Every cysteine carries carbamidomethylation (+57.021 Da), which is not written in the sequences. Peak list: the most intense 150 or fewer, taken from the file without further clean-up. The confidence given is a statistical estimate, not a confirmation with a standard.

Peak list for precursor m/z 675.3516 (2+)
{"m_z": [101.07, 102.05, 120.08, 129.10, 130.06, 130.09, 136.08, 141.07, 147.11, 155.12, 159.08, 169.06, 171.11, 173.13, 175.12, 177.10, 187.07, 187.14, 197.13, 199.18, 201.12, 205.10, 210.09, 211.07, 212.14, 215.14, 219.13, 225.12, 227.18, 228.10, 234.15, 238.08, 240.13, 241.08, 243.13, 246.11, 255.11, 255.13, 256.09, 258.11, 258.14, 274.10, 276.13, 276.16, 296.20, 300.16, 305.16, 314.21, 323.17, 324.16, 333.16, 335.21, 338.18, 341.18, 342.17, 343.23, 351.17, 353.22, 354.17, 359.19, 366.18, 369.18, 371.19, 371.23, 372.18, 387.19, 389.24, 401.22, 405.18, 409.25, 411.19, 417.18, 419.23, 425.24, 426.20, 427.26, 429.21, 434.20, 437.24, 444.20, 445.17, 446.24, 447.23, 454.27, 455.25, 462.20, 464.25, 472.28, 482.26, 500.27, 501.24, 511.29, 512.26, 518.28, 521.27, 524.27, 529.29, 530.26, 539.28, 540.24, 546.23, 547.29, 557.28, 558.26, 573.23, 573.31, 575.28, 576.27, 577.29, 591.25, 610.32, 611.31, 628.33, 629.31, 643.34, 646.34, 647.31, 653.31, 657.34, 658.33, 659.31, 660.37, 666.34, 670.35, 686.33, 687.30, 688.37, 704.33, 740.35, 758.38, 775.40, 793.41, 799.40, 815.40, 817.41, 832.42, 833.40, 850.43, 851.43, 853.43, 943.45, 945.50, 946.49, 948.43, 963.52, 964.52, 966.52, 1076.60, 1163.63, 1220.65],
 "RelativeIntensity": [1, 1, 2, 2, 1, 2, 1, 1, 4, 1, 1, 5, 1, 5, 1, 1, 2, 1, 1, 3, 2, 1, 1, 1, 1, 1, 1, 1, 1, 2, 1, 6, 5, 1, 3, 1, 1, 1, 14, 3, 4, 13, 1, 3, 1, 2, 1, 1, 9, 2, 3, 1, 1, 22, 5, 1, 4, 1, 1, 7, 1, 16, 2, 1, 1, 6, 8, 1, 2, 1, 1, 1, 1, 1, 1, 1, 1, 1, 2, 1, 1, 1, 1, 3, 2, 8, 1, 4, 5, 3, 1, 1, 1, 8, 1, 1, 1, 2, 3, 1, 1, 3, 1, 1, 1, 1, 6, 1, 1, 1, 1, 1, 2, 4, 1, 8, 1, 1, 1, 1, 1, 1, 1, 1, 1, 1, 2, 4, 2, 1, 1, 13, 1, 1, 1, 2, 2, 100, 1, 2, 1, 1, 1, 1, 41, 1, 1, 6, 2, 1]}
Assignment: EGSLLGFQELEK (very strong)
Modified residues: none | Formula: C60H96N14O21 | Calculated monoisotopic mass: 1348.6874 Da | Cleavages seen: 11 of 11 | Source protein: Uncharacterized protein (KIW84_012798, A0A9D5BIE5) | Order not fixed by the main ion series: none
Annotated peaks:
m/z 147.11: y1+
m/z 276.16: y2+
m/z 389.24: y3+
m/z 518.28: y4+
m/z 646.34: y5+
m/z 793.41: y6+
m/z 850.43: y7+
m/z 963.52: y8+
m/z 482.26: y8++
m/z 1076.60: y9+
m/z 1163.63: y10+
m/z 1220.65: y11+
m/z 187.07: b2+
m/z 274.10: b3+
m/z 387.19: b4+
m/z 500.27: b5+
m/z 832.42: b8+
m/z 129.10: y1-H2O+
m/z 130.09: y1-NH3+
m/z 258.14: y2-H2O+
m/z 371.23: y3-H2O+
m/z 628.33: y5-H2O+
m/z 629.31: y5-NH3+
m/z 775.40: y6-H2O+
m/z 833.40: y7-NH3+
m/z 945.50: y8-H2O+
m/z 946.49: y8-NH3+
m/z 573.31: y10-H2O++
m/z 169.06: b2-H2O+
m/z 256.09: b3-H2O+
m/z 369.18: b4-H2O+
m/z 539.28: b6-H2O+
m/z 815.40: b8-NH3+
m/z 943.45: b9-H2O+
m/z 102.05: a1+
m/z 159.08: a2+
m/z 246.11: a3+
m/z 359.19: a4+
m/z 472.28: a5+
m/z 666.34: prec-H2O++
m/z 171.11: LG internal
m/z 173.13: SL-CO internal
m/z 177.10: GF-CO internal
m/z 199.18: LL-CO internal
m/z 201.12: SL internal
m/z 205.10: GF internal
m/z 215.14: EL-CO internal
m/z 225.12: EL-H2O internal
m/z 227.18: LL internal
m/z 243.13: EL internal
m/z 258.11: QE internal
m/z 296.20: SLL-H2O internal
m/z 314.21: SLL internal
m/z 333.16: GFQ internal
m/z 354.17: ELE-H2O internal
m/z 371.19: QEL internal
m/z 372.18: ELE internal
m/z 405.18: FQE internal
m/z 446.24: LGFQ internal
m/z 462.20: GFQE internal
m/z 101.07: imm. Q
m/z 120.08: imm. F
m/z 851.43: y7+ isotope
m/z 964.52: y8+ isotope

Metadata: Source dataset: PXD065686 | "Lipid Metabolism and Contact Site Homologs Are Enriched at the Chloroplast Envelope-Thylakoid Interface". Sample: Lathyrus oleraceus. Sample conditions: material: chloroplast membrane fraction; extract: sucrose gradient membrane fraction, in-gel tryptic digest. Enzymatic digestion was performed using trypsin. The mass spectrometer was Orbitrap Eclipse.